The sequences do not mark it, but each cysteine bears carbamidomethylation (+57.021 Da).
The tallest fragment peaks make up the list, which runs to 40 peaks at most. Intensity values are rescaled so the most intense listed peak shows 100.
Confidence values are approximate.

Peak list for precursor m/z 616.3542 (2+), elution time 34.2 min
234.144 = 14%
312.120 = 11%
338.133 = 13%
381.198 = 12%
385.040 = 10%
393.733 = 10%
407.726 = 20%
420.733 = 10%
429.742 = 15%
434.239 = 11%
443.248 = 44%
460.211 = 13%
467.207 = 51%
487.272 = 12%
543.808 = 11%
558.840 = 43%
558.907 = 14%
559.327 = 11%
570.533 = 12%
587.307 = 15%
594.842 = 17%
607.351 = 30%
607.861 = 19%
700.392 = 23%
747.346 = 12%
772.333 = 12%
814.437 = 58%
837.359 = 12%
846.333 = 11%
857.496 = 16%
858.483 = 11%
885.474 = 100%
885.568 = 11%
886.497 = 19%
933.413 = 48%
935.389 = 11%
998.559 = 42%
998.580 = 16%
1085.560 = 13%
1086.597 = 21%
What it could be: {"DRTITLNALSK": "almost certain"}
PTMs: none; Elemental formula: C52H94N16O18; Monoisotopic mass: 1230.6932 Da; Precursor mass error: +0.5 ppm; Share of listed intensity explained: 47%; Cleavages seen: 6 of 10; Protein: Aromatic-amino-acid aminotransferase 2 (NEF87_002444, A0ABY6HUD6); Protein positions: 223-233; Organism: Candidatus Lokiarchaeum; Order not shown by the fragments: R2-T5, S10-K11
Annotation: 885.474: b8 | 814.437: b7 | 443.248: b8^2 | 558.840: y10^2 | 998.559: b9 | 607.351: precursor-H2O^2 | 700.392: b6 | 407.726: b7^2 | 587.307: b5 | 234.144: y2 | 434.239: b8-H2O^2

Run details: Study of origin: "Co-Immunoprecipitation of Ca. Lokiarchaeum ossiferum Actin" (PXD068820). Material from Candidatus Lokiarchaeum ossiferum was analysed. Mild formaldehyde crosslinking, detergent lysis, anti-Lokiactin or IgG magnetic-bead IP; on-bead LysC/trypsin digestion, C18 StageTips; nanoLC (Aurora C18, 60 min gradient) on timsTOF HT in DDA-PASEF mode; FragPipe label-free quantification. Recorded for this sample: material: formaldehyde-crosslinked cell lysate; treatment: anti-Lokiactin antibody pull-down; extract: immunoprecipitation, on-bead digest. Enzyme used for proteolysis: trypsin. Spectrometer: timsTOF HT.